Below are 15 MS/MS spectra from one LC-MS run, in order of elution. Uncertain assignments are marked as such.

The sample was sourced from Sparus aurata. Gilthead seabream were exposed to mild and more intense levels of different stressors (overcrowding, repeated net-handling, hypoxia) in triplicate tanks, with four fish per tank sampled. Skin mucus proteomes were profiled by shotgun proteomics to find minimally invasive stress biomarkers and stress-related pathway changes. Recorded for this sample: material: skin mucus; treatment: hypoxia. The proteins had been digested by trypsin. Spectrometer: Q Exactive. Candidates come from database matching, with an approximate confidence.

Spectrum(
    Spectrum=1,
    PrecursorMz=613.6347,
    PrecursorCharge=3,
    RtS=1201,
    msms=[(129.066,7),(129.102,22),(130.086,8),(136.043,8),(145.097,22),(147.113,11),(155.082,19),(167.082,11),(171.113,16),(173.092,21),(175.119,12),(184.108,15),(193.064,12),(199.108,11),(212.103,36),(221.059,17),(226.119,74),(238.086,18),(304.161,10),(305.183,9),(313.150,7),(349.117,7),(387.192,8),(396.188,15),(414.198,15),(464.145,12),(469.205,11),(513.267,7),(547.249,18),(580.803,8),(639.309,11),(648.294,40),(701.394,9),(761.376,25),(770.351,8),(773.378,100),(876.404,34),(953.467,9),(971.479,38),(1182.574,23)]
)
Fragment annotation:
773.38 → y7+
226.12 → b3-H2O+
971.48 → y9+
212.10 → int(PN)
1182.57 → y11+
145.10 → a2+
129.10 → y1-H2O+
173.09 → b2+
155.08 → b2-H2O+
171.11 → int(PT-CO)
414.20 → b5-H2O+
184.11 → int(PN-CO)
639.31 → b7-H2O+
199.11 → int(PT)
147.11 → y1+
469.21 → int(PQQN(+0.98))
953.47 → y9-H2O+
305.18 → y3+
387.19 → y7++
130.09 → y1-NH3+
313.15 → int(SPQ)
Hits:
1. ATATSPQPNPTPQQN(+0.98)GTK [strong, 85%]
Calculated monoisotopic mass: 1837.8806 Da

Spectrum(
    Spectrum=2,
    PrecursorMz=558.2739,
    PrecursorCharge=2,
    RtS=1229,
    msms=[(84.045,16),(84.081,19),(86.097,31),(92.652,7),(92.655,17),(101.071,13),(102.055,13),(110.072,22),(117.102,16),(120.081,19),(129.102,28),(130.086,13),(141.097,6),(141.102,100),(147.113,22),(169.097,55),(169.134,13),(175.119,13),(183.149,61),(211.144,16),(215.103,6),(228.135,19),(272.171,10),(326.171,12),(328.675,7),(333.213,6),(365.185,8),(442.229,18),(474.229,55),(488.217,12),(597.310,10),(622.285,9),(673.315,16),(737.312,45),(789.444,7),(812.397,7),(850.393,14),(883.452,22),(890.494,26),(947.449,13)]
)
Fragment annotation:
141.10 → a2+
183.15 → int(PI-CO)
474.23 → y8++
169.10 → b2+
737.31 → y6+
86.10 → L/I immonium
129.10 → y1-H2O+
883.45 → y8-CH4SO+
147.11 → y1+
84.08 → K-NH3 immonium
442.23 → y8-CH4SO++
84.05 → E-H2O immonium
211.14 → int(PI)
673.32 → y6-CH4SO+
850.39 → y7+
130.09 → y1-NH3+
947.45 → y8+
101.07 → Q immonium
102.06 → E immonium
326.17 → int(PID)
622.29 → y5+
365.19 → y3+
Hits:
1. PAPIDQEM(+15.99)AK [very strong, 99%]
Calculated monoisotopic mass: 1114.5329 Da; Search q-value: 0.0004

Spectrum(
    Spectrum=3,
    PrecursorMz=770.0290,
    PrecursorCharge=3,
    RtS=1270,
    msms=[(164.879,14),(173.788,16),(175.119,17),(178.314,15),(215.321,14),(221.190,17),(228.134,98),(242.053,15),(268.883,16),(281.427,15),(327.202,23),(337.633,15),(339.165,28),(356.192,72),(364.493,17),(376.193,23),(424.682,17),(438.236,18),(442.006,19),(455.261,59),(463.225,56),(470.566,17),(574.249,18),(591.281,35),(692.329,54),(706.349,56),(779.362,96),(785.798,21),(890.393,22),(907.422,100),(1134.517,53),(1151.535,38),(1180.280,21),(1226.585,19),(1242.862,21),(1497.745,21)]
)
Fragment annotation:
907.42 → y8+
228.13 → b2+
779.36 → y7+
356.19 → b3+
455.26 → b4+
463.23 → y4+
692.33 → y6+
591.28 → y5+
339.17 → b3-NH3+
376.19 → y3+
327.20 → int(QVV)
890.39 → y8-NH3+
438.24 → b4-NH3+
175.12 → y1+
Hits:
1. VQQVVSDGDTQ(+0.98)SRQSTQSSNR [weak, 50%]
2. VQQVVSDGDTQSRQ(+0.98)STQSSNR [very weak, 35%]
3. VQQVVSDGDTQSRQSTQSSNR selected as M+1 [very weak, 5%]

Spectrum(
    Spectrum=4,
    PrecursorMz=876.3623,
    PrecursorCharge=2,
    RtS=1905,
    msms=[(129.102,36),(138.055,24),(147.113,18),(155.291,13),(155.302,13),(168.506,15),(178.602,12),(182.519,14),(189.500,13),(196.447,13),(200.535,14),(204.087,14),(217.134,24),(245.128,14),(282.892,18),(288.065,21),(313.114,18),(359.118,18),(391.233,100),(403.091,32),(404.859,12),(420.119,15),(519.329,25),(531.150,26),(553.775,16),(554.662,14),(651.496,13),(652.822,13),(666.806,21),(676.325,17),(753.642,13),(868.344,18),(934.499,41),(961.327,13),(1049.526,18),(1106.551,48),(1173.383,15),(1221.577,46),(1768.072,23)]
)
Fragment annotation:
391.23 → y3+
1106.55 → y10+
1221.58 → y11+
934.50 → y8+
129.10 → y1-H2O+
403.09 → b4+
531.15 → b5+
519.33 → y4+
217.13 → int(PF-CO)
666.81 → y12-NH3++
288.07 → b3+
1049.53 → y9+
147.11 → y1+
359.12 → int(DQD)
553.78 → y10++
245.13 → int(PF)
Hits:
1. C(+39.99)GSDQDGDGTEQKPFK [moderate, 70%]

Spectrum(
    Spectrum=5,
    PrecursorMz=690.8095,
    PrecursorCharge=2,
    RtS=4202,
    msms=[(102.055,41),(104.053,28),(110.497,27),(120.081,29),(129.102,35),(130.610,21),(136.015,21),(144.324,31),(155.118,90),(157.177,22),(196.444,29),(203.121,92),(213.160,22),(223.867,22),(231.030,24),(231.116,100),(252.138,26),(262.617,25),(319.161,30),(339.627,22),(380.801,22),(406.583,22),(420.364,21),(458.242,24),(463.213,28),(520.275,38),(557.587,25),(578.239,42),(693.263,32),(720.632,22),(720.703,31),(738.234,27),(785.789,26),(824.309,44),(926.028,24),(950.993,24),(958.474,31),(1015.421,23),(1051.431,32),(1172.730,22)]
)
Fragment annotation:
231.12 → b2+
203.12 → a2+
824.31 → y8+
578.24 → y6+
129.10 → y1-H2O+
693.26 → y7+
1051.43 → y10+
319.16 → y3+
463.21 → y5+
104.05 → M immonium
458.24 → int(MVNL)
Hits:
1. VMVNLMDDSGN(+0.98)GK [strong, 85%]
Calculated monoisotopic mass: 1379.6061 Da; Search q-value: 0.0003

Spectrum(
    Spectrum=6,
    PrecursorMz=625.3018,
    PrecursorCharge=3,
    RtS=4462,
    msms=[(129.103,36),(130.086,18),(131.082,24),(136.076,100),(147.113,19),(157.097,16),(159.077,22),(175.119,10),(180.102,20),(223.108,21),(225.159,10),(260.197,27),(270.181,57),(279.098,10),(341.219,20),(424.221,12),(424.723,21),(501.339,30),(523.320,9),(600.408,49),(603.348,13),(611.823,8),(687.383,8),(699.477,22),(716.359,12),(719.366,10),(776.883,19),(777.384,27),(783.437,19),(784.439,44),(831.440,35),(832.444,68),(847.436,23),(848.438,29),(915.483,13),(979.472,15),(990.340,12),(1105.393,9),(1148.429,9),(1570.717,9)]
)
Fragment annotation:
136.08 → Y immonium
270.18 → int(AVV)
600.41 → y5+
129.10 → y1-H2O+
501.34 → y4+
777.38 → y15++ iso1
260.20 → y2+
131.08 → a2+
159.08 → b2+
699.48 → y6+
341.22 → int(VLQ)
147.11 → y1+
776.88 → y15++
130.09 → y1-NH3+
990.34 → b10+
719.37 → y14++
611.82 → y12++
Hits:
1. ASYDTNDSGGNAVVLQLK plus a sodium ion in place of a proton (+21.982 Da), site not determined [strong, 90%]

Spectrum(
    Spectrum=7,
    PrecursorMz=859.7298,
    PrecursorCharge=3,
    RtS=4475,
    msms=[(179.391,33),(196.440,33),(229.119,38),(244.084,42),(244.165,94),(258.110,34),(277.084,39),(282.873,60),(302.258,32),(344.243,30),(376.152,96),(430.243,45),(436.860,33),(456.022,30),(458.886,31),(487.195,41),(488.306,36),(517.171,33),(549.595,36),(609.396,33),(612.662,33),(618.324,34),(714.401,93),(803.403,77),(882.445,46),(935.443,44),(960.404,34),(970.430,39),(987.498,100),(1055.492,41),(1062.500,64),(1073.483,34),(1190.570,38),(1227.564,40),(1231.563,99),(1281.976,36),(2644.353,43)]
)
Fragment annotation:
244.17 → y2+
803.40 → y7+
1062.50 → y9+
430.24 → y3+
1190.57 → y10+
618.32 → y5+
Hits:
1. TTGGRHVSSSTWEQQMNASTWPK selected as M+1 [weak, 50%]
2. TTGGRHVSSSTWEQ(+0.98)QMNASTWPK [very weak, 35%]

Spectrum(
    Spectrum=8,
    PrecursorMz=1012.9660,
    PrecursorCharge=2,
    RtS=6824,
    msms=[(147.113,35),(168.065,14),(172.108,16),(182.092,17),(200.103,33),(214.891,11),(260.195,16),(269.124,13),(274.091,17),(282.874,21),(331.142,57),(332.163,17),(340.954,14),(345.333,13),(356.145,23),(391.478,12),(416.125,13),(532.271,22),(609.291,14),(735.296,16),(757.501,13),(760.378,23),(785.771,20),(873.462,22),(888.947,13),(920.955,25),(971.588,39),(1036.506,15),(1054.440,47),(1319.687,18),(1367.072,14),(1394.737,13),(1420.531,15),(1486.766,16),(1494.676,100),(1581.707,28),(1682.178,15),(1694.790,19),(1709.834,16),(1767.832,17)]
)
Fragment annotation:
1494.68 → y13+
331.14 → b3+
147.11 → y1+
200.10 → b2+
1581.71 → y14+
760.38 → y7+
356.15 → int(PEE)
532.27 → y5+
873.46 → y8+
1694.79 → y15+
182.09 → b2-H2O+
332.16 → int(MLS)
735.30 → int(PEECYI)
172.11 → a2+
Hits:
1. QAMLSPEECYILDNGVDK [strong, 90%]
Calculated monoisotopic mass: 2023.9231 Da; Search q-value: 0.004

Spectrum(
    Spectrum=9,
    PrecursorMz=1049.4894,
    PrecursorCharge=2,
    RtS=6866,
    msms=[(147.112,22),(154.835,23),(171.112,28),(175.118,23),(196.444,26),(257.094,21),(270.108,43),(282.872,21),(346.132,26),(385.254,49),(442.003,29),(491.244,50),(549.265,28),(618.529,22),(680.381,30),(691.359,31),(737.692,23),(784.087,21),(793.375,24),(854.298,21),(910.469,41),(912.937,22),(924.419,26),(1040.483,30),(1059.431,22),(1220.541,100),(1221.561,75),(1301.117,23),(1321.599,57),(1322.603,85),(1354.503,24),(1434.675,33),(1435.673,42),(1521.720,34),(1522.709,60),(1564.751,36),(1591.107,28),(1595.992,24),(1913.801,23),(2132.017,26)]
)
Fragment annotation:
1220.54 → y12+
1322.60 → y13+ iso1
1321.60 → y13+
491.24 → y5+
1435.67 → y14+ iso1
1521.72 → y15+
1434.68 → y14+
691.36 → y7+
1040.48 → precursor-H2O++
171.11 → b2+
147.11 → y1+
Hits:
1. IGN(+0.98)GSFSLTGGNWDTVSDAAK [strong, 85%]
Calculated monoisotopic mass: 2096.9651 Da

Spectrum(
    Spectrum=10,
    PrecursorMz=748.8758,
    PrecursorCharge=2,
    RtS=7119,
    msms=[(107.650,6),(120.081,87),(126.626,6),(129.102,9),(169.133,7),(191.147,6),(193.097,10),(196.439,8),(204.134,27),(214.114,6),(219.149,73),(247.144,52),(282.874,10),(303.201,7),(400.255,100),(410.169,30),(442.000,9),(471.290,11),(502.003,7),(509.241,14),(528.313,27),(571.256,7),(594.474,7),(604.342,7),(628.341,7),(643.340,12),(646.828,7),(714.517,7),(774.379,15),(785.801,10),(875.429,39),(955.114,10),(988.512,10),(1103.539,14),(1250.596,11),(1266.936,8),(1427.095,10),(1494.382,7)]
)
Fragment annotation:
400.26 → y4+
120.08 → F immonium
219.15 → a2+
247.14 → b2+
875.43 → y9+
410.17 → int(FFD)
204.13 → y2+
528.31 → y6+
774.38 → y8+
1103.54 → y11+
509.24 → b4+
643.34 → y7+
1250.60 → y12+
471.29 → y5+
988.51 → y10+
129.10 → y1-H2O+
303.20 → y3+
Hits:
1. VFFDITMDGAPVGK [moderate, 75%]

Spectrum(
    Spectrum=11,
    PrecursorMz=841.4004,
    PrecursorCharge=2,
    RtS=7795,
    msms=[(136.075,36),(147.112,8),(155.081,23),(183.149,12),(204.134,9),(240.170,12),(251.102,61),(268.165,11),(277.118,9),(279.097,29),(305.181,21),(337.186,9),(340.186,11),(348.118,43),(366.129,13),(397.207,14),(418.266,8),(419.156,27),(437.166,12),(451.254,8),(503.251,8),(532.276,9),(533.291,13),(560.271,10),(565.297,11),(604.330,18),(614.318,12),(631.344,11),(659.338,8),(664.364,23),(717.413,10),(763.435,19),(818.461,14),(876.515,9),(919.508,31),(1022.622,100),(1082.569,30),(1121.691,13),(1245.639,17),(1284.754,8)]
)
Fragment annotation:
251.10 → a2+
348.12 → b3-H2O+
136.08 → Y immonium
919.51 → y9+
1082.57 → y10+
279.10 → b2+
419.16 → b4-H2O+
305.18 → y3+
604.33 → y6+
1245.64 → y11+
818.46 → y8+
366.13 → b3+
533.29 → y5+
614.32 → y11-H2O++
437.17 → b4+
717.41 → y7+
204.13 → y2+
451.25 → y9-H2O++
147.11 → y1+
418.27 → y4+
Hits:
1. DYSAYYTTIADITGK [moderate, 75%]

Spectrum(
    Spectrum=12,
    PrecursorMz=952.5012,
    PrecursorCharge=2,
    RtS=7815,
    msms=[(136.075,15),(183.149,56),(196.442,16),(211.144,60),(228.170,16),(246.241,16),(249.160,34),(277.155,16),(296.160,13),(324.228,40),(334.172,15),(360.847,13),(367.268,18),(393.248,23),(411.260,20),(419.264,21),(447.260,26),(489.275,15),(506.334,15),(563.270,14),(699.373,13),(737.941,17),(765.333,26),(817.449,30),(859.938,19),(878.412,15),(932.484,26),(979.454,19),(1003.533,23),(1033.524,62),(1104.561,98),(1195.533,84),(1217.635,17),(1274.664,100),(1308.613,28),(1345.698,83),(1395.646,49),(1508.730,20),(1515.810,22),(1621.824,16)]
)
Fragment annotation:
1195.53 → y11+
1395.65 → y13+
324.23 → int(PLL)
1308.61 → y12+
765.33 → y7+
1508.73 → y14+
411.26 → int(PLLS)
859.94 → y16++
979.45 → y9+
1621.82 → y15+
878.41 → y8+
563.27 → y5+
Hits:
1. LAPLLSLSETLSDEDATK selected as M+1 [very strong, 99%]
Calculated monoisotopic mass: 1901.9834 Da; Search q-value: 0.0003

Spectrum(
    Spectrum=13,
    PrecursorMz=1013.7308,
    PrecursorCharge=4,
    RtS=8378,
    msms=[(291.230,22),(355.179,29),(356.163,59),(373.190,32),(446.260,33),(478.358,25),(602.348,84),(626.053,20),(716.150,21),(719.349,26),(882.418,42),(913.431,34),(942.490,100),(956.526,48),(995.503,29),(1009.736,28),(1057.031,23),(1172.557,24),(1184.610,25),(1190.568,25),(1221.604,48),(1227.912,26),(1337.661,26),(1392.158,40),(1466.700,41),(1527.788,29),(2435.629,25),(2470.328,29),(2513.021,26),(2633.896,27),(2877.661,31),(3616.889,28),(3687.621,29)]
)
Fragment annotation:
356.16 → b3-NH3+
882.42 → y8+
1466.70 → y14+
1392.16 → y27++
446.26 → y4+
373.19 → b3+
995.50 → y9+
355.18 → b3-H2O+
719.35 → y7+
1172.56 → b22-NH3++
Hits:
1. QLMLSVSQEDHSGSASFAC(+57.02)VLLSHGDEGIIYGTDGLEK selected as M+1 [weak, 55%]

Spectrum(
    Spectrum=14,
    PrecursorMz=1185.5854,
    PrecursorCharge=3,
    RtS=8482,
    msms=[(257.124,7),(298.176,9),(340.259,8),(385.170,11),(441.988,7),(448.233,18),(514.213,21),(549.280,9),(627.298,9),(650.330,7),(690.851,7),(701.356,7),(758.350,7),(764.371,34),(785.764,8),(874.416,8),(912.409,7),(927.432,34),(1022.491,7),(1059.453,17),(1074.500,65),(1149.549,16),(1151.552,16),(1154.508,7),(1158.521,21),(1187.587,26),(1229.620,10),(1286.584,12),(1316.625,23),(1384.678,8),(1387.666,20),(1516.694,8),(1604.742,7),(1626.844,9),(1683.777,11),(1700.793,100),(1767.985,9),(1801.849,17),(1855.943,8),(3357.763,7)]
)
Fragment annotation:
1700.79 → y15+
1074.50 → y9+
927.43 → y8+
764.37 → y7+
1187.59 → y10+
1316.63 → y11+
514.21 → int(PSEAE)
1387.67 → y12+
448.23 → y4+
1801.85 → y16+
385.17 → int(PSEA)
1683.78 → y15-NH3+
549.28 → y5+
627.30 → int(PSEAEI)
298.18 → int(PLS)
340.26 → b3+
1516.69 → y13+
257.12 → int(QQ)
650.33 → y6+
Hits:
1. ILIPLSGSSGETNEVQQTPSEAEIFYNTTGCLR [strong, 90%]
Calculated monoisotopic mass: 3553.7246 Da; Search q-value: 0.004

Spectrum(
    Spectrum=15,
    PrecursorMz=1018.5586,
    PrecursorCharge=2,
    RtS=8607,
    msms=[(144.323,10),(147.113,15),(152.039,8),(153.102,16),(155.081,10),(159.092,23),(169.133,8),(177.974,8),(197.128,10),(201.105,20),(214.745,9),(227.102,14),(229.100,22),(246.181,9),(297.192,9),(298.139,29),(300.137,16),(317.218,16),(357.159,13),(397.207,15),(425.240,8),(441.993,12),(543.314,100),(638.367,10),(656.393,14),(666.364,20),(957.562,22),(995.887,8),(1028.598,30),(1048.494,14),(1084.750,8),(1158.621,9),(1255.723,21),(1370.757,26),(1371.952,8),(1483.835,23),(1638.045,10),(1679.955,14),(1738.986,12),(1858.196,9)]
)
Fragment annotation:
543.31 → y5+
1028.60 → y10+
298.14 → int(PEA)
1370.76 → y13+
1483.84 → y14+
229.10 → b2+
957.56 → y9+
1255.72 → y12+
666.36 → b7+
201.11 → a2+
317.22 → y3+
300.14 → b3+
147.11 → y1+
397.21 → int(PEAV)
1679.96 → y16+
227.10 → int(PE)
656.39 → y6+
357.16 → b4+
197.13 → int(PV)
638.37 → a7+
155.08 → int(GP)
246.18 → y2+
169.13 → int(PV-CO)
425.24 → int(PVLD)
Hits:
1. PMAGPVLDNLASTLLPEAVK [very strong, 99%]
Calculated monoisotopic mass: 2035.1024 Da; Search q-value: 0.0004